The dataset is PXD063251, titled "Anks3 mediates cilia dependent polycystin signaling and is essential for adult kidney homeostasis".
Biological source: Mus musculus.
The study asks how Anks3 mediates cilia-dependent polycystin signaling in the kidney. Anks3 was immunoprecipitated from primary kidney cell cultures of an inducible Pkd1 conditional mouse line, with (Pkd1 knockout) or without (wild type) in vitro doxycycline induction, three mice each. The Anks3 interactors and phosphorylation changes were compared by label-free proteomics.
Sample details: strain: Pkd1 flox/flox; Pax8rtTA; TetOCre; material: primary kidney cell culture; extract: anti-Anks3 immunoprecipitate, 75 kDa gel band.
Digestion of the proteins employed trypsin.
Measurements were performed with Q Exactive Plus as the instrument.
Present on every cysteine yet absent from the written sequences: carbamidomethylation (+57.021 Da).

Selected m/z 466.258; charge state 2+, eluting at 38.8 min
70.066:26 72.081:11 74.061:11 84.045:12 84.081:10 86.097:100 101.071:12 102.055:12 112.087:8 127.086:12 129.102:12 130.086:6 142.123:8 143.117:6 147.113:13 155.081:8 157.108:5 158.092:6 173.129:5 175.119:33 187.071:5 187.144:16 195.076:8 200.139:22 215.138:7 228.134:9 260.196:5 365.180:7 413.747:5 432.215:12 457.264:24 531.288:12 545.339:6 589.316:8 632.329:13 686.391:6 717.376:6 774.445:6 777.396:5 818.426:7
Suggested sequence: LTQAELEK [confident, 98%]
PTMs: none | Matched intensity: 46% | Backbone bonds with an ion: 4 of 7 | Protein match: Phosphatidylinositol 4-phosphate 3-kinase C2 domain-containing subunit alpha (Pik3c2a, Q61194) | Position in protein: 95-102 | Species: Mus musculus | Observed mass: 930.501 Da
Fragment ions: [(86.10, "imm(L/I)"), (187.14, "a2+"), (147.11, "y1+"), (101.07, "imm(Q)"), (102.06, "imm(E)"), (129.10, "y1-H2O+"), (84.05, "imm(E-H2O)"), (74.06, "imm(T)"), (84.08, "imm(K-NH3)"), (589.32, "y5+"), (818.43, "y7+"), (215.14, "b2+"), (717.38, "y6+"), (130.09, "y1-NH3+")]